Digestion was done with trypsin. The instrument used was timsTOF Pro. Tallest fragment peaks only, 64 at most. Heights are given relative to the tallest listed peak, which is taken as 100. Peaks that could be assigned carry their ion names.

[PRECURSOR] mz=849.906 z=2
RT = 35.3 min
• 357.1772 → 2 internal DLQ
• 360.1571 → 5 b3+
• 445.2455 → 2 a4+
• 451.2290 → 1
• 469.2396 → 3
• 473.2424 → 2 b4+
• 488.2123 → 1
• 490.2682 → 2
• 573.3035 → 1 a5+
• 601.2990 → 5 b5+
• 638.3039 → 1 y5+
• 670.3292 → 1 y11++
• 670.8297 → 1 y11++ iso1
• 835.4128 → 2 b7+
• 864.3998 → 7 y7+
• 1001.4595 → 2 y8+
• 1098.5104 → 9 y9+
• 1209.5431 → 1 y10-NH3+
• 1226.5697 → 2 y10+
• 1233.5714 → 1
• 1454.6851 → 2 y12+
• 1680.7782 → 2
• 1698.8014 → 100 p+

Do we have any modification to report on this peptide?
No modification to report.

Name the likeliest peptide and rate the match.
1. MLDLQPHPEGGWYR [0.99]

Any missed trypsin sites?
Zero.

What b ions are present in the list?
b3, b4, b5 and b7.

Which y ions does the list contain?
y5, y7, y8, y9, y10, y11 and y12.

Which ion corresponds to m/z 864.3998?
The signal at m/z 864.3998 corresponds to y7+, namely the last 7 residues (PEGGWYR), charge 1+.